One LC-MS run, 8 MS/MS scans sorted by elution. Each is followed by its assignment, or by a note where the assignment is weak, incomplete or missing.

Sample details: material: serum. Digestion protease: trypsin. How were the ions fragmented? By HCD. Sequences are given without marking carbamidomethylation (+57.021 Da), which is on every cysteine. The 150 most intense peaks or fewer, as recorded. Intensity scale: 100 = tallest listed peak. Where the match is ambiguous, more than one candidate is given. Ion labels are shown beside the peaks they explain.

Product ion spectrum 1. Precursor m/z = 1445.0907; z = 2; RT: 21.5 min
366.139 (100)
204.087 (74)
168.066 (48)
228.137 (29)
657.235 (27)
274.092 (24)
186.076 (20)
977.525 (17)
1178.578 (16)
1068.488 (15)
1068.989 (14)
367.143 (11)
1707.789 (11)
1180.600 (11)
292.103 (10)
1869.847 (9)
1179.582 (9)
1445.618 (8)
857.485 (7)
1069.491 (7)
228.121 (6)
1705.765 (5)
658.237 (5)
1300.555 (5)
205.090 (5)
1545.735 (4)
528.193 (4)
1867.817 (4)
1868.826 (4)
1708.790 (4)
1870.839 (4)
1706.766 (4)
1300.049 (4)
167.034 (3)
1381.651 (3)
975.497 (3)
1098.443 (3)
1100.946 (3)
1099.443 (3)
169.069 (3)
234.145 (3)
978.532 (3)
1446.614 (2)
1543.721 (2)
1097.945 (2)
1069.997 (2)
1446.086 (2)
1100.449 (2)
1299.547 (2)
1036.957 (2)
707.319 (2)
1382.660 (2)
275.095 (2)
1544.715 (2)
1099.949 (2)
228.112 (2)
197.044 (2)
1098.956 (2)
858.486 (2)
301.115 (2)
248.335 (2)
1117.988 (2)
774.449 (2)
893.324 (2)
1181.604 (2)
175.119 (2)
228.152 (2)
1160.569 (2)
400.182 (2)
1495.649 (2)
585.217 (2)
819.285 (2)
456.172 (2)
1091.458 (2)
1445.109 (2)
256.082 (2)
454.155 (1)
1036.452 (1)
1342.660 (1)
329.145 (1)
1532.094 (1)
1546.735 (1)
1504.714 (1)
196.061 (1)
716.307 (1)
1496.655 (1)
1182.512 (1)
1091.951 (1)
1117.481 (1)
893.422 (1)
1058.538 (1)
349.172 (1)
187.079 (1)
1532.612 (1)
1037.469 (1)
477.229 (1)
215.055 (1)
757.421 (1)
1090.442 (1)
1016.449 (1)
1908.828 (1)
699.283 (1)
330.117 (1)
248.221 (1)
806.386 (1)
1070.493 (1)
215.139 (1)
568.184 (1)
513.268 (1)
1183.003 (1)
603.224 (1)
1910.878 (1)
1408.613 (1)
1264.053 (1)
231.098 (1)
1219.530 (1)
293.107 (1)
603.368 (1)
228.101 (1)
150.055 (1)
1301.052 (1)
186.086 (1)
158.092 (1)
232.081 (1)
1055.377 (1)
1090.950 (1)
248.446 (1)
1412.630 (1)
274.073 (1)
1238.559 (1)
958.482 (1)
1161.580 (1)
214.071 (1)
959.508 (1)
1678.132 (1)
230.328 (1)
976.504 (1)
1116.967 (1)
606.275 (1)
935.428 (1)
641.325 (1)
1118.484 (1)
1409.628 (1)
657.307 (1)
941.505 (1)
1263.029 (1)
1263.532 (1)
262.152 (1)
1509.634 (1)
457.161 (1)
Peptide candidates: not identified

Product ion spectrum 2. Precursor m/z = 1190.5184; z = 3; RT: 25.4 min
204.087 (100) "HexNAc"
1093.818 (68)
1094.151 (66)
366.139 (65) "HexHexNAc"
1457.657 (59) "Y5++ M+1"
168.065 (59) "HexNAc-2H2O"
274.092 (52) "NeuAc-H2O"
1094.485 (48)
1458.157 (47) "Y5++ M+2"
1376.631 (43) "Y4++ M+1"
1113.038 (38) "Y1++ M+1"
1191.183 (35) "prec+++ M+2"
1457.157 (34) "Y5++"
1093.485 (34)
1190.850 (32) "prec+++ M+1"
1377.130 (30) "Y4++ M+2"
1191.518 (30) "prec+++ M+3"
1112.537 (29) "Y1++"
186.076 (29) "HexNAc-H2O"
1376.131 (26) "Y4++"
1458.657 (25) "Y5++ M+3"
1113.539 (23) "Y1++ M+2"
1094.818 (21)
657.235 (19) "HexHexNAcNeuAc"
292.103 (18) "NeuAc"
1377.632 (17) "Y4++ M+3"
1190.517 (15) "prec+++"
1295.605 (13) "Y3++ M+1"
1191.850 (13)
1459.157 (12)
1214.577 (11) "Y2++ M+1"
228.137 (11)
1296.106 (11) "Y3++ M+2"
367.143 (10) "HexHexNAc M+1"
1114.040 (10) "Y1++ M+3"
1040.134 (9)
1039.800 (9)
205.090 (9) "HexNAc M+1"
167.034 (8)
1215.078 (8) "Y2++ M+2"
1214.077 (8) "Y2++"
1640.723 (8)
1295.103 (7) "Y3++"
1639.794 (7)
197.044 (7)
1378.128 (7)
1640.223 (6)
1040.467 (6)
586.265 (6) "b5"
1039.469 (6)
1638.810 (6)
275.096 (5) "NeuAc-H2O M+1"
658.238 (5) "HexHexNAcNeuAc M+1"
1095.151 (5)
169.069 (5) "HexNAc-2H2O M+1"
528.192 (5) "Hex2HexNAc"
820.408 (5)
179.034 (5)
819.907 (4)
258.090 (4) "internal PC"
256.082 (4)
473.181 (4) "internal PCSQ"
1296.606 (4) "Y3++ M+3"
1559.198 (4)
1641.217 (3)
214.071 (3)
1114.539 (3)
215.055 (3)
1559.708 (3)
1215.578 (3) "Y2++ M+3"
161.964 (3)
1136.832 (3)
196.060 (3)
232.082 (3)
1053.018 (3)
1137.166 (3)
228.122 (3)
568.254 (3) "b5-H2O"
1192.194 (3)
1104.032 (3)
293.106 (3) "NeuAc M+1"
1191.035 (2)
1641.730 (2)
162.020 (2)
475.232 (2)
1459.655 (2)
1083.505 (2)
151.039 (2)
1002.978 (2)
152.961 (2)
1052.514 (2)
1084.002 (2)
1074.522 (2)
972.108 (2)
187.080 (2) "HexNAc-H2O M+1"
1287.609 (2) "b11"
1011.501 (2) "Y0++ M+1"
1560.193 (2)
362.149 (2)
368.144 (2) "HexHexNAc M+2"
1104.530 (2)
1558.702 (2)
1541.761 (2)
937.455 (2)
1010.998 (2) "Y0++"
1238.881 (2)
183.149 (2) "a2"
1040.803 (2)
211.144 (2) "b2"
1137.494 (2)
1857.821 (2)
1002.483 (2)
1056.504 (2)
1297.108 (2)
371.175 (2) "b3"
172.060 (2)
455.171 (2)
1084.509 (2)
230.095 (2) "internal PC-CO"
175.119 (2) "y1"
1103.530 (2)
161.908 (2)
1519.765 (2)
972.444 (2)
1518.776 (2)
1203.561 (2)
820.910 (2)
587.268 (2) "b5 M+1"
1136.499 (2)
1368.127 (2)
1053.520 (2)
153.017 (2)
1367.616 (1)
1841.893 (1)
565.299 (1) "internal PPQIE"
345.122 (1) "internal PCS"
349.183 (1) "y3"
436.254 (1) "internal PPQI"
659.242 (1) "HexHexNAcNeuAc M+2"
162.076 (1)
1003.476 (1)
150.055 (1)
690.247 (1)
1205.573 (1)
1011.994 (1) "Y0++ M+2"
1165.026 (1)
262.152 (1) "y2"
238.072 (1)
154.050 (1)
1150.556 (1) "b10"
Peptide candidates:
* IPCSQPPQIEHGTIN(+1548.54)SSR - fairly high
Modified residues: an N-glycan of composition HexNAc3Hex4NeuAc1 on N15
Monoisotopic mass: 3568.5245 Da
Cleavages seen: 8 of 17
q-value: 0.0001

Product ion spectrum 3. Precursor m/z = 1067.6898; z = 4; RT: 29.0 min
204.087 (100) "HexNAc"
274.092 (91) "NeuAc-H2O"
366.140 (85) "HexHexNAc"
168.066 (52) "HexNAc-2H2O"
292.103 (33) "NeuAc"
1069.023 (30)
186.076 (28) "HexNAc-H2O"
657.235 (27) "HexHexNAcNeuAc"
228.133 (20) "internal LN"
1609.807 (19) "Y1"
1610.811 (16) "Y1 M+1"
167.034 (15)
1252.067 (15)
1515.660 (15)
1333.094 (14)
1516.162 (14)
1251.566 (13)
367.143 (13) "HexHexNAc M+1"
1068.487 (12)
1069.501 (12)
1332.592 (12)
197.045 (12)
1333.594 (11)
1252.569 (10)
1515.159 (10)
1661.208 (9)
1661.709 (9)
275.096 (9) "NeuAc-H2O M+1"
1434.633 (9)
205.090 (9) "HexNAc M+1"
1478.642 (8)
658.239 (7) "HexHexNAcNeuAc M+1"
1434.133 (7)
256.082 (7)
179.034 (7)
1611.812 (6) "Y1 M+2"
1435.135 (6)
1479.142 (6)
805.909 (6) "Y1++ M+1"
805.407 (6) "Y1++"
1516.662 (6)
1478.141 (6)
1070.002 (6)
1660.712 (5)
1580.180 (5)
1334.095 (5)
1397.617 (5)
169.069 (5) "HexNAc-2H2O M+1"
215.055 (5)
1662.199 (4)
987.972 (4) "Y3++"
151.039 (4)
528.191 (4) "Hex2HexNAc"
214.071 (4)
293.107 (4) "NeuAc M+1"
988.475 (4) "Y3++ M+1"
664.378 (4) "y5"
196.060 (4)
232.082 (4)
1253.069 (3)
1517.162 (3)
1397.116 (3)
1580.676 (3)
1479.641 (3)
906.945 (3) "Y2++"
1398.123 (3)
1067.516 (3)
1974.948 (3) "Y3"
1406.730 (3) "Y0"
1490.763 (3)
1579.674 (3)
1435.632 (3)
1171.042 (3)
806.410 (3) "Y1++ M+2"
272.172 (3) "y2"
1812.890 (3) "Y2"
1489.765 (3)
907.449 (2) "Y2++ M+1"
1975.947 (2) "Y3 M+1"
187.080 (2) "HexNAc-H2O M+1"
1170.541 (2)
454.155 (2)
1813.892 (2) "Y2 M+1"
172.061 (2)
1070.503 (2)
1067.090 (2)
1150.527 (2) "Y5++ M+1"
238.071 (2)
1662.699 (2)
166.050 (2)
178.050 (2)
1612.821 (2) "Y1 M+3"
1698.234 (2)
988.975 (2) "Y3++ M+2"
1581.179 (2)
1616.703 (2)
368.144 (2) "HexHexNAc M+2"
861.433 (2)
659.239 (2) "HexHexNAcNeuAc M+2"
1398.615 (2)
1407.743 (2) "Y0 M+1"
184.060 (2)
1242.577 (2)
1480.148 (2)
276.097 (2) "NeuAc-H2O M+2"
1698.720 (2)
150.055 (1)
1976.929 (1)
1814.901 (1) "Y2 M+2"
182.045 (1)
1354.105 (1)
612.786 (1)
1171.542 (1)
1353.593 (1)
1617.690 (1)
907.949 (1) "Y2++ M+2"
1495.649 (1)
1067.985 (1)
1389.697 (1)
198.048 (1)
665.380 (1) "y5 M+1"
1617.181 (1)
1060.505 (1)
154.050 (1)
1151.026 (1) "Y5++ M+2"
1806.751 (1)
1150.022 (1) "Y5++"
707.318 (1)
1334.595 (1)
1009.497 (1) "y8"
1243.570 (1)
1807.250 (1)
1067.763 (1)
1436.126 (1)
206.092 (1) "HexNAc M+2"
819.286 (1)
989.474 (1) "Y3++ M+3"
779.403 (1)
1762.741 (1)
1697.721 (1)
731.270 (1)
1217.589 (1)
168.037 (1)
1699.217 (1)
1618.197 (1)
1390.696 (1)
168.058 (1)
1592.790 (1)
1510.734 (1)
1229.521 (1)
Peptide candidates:
* GLN(+2861.00)LTEDTYKPR - fairly high
Modified residues: an N-glycan of composition HexNAc5Hex6NeuAc3 on N3
Monoisotopic mass: 4266.7202 Da
Cleavages seen: 3 of 11
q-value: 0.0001

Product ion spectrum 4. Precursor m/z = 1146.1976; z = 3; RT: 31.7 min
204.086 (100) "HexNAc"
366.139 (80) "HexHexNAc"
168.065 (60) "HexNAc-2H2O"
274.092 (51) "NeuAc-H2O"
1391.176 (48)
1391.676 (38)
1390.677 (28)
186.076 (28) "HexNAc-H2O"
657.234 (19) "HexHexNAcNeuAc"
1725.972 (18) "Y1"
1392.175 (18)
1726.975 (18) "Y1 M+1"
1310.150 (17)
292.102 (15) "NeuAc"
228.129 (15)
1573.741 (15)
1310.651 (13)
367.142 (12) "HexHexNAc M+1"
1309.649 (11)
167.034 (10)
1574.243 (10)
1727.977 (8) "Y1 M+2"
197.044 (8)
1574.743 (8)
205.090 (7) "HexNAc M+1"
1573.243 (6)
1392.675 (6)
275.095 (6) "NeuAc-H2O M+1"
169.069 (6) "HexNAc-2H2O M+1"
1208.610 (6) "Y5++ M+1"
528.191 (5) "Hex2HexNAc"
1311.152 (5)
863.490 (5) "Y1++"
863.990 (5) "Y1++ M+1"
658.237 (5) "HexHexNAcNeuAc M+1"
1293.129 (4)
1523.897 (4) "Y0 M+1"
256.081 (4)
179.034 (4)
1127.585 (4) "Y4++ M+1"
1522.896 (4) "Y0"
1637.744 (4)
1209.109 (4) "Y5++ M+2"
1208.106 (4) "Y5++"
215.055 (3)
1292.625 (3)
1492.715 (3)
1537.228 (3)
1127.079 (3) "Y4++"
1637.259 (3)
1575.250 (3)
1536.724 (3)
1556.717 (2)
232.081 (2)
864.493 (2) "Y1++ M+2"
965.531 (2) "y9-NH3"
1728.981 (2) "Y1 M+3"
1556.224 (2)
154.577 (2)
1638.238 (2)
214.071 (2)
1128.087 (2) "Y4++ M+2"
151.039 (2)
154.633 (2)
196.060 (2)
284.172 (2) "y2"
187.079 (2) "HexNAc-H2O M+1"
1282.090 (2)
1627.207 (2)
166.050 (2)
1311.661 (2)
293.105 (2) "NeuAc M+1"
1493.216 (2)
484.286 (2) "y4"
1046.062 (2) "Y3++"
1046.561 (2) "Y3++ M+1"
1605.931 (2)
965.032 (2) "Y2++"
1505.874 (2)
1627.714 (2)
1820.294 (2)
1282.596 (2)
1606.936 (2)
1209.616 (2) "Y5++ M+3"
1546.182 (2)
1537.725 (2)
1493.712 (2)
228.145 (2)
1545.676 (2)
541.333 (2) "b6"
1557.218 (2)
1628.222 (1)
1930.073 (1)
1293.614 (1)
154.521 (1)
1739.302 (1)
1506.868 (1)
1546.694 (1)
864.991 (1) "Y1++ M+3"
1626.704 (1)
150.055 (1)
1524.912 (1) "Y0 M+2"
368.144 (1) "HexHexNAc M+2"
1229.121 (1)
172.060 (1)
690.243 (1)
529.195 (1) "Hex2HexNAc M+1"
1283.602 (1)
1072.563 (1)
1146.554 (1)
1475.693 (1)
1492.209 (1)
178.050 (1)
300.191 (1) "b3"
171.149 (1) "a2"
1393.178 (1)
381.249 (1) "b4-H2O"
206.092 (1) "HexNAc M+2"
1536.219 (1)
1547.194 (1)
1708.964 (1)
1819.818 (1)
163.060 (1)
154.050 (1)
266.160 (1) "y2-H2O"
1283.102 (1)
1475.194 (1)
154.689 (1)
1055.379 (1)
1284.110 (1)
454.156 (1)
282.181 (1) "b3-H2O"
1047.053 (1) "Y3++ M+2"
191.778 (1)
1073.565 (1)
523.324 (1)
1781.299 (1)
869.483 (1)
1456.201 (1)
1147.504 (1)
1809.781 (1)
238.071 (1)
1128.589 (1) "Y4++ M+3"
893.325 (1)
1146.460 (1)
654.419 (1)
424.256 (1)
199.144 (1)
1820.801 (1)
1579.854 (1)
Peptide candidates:
* VVTVAALGTN(+1913.68)ISIHK - fairly high
Modified residues: an N-glycan of composition HexNAc4Hex5NeuAc1 on N10
Monoisotopic mass: 3435.5649 Da
Cleavages seen: 4 of 14
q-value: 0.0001

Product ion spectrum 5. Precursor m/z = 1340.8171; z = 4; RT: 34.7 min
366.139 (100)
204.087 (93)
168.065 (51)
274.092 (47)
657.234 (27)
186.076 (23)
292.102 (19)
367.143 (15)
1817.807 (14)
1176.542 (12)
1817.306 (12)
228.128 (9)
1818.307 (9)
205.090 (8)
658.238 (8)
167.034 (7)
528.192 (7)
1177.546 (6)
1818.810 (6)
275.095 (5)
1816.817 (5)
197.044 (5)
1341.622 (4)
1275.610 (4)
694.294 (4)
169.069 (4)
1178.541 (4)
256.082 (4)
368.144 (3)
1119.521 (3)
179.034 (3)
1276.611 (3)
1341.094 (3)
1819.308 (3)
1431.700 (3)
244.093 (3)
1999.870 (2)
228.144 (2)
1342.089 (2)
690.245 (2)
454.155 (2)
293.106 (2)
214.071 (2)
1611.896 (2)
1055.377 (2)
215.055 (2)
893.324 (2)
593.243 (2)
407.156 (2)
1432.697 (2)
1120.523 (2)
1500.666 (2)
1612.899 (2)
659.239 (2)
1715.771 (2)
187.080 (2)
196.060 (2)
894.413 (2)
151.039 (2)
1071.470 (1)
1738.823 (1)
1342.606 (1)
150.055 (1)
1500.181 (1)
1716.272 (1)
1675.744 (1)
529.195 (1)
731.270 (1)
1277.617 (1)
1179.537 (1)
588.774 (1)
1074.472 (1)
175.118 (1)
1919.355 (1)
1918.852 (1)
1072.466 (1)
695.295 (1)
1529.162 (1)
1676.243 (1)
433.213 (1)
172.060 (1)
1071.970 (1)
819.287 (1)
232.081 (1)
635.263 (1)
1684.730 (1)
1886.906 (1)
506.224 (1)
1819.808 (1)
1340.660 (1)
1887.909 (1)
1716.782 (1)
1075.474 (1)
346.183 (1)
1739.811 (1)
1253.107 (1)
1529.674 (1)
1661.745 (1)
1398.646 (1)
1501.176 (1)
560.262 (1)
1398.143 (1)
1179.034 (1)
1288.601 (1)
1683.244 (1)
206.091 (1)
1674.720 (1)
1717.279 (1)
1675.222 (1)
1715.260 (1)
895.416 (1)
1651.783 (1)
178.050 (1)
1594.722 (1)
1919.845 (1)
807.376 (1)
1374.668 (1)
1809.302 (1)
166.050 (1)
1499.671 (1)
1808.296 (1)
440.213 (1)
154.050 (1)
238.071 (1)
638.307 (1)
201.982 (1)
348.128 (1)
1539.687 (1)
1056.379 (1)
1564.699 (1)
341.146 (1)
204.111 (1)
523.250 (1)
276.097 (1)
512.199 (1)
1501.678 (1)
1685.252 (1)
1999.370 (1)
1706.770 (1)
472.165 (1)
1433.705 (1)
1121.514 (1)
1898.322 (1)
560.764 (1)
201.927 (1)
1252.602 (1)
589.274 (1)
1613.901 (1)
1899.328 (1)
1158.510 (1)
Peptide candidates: none found

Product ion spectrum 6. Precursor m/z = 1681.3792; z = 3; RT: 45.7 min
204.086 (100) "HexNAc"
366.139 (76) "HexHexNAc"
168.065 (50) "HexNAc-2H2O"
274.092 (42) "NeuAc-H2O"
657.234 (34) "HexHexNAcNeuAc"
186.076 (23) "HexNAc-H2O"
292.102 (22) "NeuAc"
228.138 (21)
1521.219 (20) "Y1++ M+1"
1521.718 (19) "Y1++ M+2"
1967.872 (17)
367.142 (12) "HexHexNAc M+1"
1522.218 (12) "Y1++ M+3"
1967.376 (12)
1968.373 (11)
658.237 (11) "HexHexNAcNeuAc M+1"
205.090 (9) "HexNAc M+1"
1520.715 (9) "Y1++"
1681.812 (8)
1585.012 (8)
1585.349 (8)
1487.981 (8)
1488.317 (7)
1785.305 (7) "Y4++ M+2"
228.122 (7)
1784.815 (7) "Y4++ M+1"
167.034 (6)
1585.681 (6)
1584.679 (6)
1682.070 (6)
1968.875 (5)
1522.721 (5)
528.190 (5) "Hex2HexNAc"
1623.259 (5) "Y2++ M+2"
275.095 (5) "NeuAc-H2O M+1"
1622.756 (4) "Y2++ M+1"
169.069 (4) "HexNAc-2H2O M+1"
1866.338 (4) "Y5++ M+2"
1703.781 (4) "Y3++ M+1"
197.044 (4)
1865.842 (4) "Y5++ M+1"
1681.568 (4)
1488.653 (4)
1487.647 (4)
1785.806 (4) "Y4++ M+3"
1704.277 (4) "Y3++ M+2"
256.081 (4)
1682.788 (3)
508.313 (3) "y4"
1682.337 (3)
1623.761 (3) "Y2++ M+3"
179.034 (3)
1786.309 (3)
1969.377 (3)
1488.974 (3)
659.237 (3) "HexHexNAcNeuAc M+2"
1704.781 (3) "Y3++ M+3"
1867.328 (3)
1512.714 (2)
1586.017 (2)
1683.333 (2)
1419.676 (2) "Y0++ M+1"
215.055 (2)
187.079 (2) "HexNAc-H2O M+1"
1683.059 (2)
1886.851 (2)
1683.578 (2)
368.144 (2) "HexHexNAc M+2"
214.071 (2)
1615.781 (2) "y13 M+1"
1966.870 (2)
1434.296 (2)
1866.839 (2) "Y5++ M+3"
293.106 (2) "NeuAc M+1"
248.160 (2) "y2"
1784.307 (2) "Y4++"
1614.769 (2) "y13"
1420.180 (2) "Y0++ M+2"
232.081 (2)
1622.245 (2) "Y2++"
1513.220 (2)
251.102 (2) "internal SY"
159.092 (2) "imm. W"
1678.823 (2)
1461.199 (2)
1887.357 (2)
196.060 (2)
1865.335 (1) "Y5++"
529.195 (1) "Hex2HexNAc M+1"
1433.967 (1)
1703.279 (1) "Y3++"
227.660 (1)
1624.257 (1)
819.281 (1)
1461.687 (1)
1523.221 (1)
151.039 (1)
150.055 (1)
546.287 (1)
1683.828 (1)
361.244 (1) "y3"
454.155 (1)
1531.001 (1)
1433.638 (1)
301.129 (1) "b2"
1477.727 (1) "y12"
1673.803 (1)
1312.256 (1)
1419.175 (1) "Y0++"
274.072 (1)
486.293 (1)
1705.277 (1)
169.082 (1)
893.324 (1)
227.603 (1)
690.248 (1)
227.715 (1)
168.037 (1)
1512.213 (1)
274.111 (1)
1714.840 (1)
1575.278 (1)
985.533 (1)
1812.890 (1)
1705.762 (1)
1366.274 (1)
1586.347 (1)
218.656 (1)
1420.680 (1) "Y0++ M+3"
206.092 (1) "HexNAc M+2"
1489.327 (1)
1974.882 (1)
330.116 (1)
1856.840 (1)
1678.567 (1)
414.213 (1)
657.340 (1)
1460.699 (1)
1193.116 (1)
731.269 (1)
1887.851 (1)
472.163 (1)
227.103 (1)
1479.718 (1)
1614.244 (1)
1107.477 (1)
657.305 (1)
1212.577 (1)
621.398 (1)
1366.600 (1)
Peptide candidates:
* WN(+2204.77)ITMESYVVHTNYDEYAIFLTK - fairly high
Modified residues: an N-glycan of composition HexNAc4Hex5NeuAc2 on N2
Monoisotopic mass: 5041.1143 Da
Cleavages seen: 6 of 22
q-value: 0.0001

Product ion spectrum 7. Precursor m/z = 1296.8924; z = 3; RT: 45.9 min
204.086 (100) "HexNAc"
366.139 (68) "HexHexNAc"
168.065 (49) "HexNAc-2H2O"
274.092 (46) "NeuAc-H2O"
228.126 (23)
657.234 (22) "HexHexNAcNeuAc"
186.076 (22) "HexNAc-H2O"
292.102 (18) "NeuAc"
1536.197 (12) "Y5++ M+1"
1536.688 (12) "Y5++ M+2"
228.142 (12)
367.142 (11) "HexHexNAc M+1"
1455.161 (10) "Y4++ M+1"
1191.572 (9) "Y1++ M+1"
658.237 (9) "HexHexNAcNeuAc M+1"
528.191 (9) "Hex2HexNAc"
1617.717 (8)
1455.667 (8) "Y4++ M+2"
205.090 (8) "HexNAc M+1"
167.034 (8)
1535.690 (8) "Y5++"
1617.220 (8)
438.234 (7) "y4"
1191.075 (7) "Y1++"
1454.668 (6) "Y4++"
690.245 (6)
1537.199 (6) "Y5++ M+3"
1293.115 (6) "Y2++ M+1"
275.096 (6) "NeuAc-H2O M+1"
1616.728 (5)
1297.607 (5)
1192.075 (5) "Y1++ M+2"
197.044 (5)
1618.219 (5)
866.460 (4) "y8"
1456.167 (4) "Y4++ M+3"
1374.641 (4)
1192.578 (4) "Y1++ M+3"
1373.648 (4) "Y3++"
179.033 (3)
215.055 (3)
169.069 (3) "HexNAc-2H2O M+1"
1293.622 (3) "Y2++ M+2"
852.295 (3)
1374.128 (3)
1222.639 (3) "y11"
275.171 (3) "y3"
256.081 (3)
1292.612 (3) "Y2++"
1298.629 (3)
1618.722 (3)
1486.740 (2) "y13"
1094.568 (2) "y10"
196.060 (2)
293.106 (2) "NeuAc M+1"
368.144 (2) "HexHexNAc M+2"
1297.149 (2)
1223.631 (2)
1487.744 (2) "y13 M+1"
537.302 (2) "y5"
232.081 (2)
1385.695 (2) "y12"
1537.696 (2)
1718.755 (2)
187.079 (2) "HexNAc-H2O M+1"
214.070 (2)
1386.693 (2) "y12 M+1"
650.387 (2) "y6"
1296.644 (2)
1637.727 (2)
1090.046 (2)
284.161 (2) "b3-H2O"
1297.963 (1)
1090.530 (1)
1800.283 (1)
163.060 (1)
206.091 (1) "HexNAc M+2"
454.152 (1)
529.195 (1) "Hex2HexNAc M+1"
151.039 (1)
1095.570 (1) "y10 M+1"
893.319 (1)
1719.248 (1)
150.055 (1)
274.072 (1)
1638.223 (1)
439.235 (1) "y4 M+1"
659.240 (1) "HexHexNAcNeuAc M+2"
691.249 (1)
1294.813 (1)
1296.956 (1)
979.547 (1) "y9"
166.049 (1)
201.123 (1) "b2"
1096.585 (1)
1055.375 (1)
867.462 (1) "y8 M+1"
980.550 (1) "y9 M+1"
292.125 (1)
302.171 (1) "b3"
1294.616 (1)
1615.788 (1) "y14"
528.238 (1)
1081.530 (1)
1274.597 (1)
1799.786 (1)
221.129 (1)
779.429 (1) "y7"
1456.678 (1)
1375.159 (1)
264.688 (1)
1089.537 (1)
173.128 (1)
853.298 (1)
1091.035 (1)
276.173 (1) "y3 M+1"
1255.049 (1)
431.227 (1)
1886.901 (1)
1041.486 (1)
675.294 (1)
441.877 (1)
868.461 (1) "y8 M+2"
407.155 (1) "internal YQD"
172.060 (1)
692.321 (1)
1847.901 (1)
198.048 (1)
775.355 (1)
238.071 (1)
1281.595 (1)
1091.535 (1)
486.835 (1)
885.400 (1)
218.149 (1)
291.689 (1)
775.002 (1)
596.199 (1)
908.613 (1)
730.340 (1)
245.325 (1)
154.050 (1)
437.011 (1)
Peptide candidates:
* SLTFN(+1710.60)ETYQDISELVYGAK - fairly high
Modified residues: an N-glycan of composition HexNAc3Hex5NeuAc1 on N5
Monoisotopic mass: 3887.6505 Da
Cleavages seen: 14 of 18
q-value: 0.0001

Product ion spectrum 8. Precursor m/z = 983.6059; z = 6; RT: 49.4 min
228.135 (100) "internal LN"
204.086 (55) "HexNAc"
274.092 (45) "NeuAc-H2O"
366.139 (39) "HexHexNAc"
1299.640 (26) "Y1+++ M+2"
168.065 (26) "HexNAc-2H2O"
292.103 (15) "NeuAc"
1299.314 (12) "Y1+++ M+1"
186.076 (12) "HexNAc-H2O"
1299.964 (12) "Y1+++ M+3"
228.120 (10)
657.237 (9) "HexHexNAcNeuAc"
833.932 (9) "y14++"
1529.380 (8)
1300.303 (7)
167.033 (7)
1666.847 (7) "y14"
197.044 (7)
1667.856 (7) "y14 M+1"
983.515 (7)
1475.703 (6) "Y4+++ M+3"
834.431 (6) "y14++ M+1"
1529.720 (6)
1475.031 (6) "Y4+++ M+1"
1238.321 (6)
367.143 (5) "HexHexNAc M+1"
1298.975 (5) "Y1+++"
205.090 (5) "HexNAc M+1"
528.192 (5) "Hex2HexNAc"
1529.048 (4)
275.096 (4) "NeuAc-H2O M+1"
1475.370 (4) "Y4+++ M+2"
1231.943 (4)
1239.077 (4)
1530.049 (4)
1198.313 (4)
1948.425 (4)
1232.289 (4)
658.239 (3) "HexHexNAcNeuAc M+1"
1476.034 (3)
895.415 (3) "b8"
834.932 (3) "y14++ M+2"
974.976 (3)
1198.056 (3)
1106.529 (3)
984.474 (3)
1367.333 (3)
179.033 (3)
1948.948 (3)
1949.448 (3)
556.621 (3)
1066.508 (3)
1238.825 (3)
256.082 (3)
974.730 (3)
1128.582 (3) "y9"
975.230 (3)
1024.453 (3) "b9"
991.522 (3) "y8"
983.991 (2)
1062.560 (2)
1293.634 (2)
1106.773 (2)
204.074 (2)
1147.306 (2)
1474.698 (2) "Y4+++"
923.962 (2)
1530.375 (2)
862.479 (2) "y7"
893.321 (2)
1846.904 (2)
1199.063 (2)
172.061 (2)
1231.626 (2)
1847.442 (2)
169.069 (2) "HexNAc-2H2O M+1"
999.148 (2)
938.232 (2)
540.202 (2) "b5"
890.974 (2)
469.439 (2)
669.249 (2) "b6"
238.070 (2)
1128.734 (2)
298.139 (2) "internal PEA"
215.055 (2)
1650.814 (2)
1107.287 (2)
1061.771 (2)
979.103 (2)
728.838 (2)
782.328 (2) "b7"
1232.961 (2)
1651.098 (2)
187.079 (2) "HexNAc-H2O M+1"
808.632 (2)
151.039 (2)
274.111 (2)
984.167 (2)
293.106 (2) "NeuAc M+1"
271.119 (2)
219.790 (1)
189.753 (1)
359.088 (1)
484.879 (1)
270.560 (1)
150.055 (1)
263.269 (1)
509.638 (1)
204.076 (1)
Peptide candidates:
* ADTHDEILEGLNFN(+2204.77)LTEIPEAQIHEGFQELLR - fairly high
Modified residues: an N-glycan of composition HexNAc4Hex5NeuAc2 on N14
Monoisotopic mass: 5895.5890 Da
Cleavages seen: 9 of 31
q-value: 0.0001